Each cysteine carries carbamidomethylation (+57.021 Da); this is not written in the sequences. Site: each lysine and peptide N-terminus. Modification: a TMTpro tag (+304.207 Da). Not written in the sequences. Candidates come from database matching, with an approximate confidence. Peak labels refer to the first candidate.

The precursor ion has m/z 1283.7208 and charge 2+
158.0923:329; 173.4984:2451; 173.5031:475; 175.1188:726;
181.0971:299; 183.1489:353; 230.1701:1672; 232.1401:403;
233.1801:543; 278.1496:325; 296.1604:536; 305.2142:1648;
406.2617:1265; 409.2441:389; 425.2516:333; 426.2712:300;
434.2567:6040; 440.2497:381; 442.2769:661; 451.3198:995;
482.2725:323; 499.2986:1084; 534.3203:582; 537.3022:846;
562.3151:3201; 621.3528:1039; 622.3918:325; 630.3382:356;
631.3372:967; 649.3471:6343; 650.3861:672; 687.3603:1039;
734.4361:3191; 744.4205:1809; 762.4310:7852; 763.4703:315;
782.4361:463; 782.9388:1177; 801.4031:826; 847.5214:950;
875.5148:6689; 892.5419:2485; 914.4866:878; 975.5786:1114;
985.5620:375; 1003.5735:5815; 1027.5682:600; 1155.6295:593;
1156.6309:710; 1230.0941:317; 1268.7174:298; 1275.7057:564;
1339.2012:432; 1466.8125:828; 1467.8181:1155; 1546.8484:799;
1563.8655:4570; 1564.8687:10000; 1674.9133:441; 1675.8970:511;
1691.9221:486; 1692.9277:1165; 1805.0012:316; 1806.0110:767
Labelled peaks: y1 +R at 175.12, y2 +G at 232.14, y4 +PL at 442.28, y5 +G at 499.30, y6 +M at 630.34, y7 +G at 687.36, y8 +N at 801.40, y9 +L at 914.49, y10 +L at 1027.57, y11 +Q at 1155.63, y12 +L at 1268.72, y14 +PT at 1466.81, y15 +P at 1563.87, y15²⁺ at 782.44, y16 +Q at 1691.92, y17 +L at 1805.00, b1 +E at 434.26, b2 +Q at 562.32, b3 +S at 649.35, b4 +L at 762.43, b5 +L at 875.51, b6 +Q at 1003.57, y1-NH3 at 158.09, y4-NH3 at 425.25, y5-NH3 at 482.27, y15-NH3 at 1546.85, b3-H2O at 631.34, b4-H2O at 744.42, b6-H2O at 985.56, a1 at 406.26, a2 at 534.32, a3 at 621.35, a4 at 734.44, a5 at 847.52, a6 at 975.58, internal PPT-H2O at 278.15, internal PPT at 296.16, internal PPTL at 409.24, internal PTLQ at 440.25, internal PPTLQ at 537.30, internal PPTLQL at 650.39, intact tag at 305.21, y11 iso1 at 1156.63, y14 iso1 at 1467.82
Top hit: EQSLLQPPTLQLLNGMGPLGR
Confidence: firm, 99%
Mods: only the fixed ones | Calculated monoisotopic mass: 2565.4273 Da | Error: -0.1 ppm | Matched intensity: 73% | Bonds covered: 18 of 20 | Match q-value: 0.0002 | Precursor neutral mass: 2565.427 Da | Residues whose order the peaks leave open: P8-T9, P18-L19

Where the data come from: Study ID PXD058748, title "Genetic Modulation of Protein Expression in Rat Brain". Species sampled: Rattus norvegicus. Experimental condition: material: whole brain. The proteins were cleaved with trypsin. The peptide ions were fragmented by HCD; the mass spectrometer was Orbitrap Fusion.